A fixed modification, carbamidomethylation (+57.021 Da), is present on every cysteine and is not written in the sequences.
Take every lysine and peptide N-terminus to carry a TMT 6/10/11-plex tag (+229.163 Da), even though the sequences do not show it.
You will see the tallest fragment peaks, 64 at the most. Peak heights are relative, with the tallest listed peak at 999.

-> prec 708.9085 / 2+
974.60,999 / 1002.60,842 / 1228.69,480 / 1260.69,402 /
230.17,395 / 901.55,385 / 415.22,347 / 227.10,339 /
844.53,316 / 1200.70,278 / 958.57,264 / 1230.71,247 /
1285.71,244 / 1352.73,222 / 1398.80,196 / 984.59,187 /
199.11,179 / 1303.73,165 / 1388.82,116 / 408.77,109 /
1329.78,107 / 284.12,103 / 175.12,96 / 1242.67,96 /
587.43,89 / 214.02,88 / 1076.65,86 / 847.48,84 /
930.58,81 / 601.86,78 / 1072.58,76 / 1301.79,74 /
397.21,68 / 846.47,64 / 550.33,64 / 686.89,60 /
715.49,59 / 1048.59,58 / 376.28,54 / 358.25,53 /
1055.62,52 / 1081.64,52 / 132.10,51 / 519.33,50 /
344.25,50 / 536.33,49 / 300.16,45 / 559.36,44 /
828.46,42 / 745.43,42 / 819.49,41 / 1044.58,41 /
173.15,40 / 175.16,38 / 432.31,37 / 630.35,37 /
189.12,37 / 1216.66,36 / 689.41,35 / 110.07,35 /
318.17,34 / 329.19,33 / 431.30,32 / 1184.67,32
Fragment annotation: 132.10 y1+ | 189.12 y2+ | 230.17 intact tag | 284.12 internal-PEG | 300.16 y3-H2O+ | 318.17 y3+ | 397.21 y4-H2O+ | 415.22 y4+ | 550.33 b6++ | 587.43 b1+ | 715.49 b2+ | 844.53 b3+ | 901.55 b4+ | 974.60 a5+ | 984.59 b5-H2O+ | 1002.60 b5+ | 1081.64 b6-H2O+ | 1200.70 a7+ | 1228.69 b7+ | 1285.71 b8+
Top hit: KQEGTPEGL
Confidence: 99%
PTMs: only the fixed ones; Calculated monoisotopic mass: 1415.8026 Da; Mass error: -0.1 ppm; Matched intensity: 55%; Species: Homo sapiens; Termini: one end was not made by the enzyme; Residues whose order the peaks leave open: none

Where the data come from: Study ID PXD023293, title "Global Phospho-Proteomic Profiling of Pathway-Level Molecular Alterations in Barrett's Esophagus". Sample: Homo sapiens. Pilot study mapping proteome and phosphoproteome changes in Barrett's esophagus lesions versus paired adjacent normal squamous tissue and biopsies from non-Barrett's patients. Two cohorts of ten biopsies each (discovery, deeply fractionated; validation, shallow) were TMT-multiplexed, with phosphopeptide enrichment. Conditions of this sample: material: esophageal biopsy; multiplexed: Barrett's esophagus, paired adjacent normal and non-Barrett's control biopsies. Cleaved with trypsin. The mass spectrometer was Q Exactive HF-X. Fragments with a clear isotope pattern were recalculated as singly charged ions.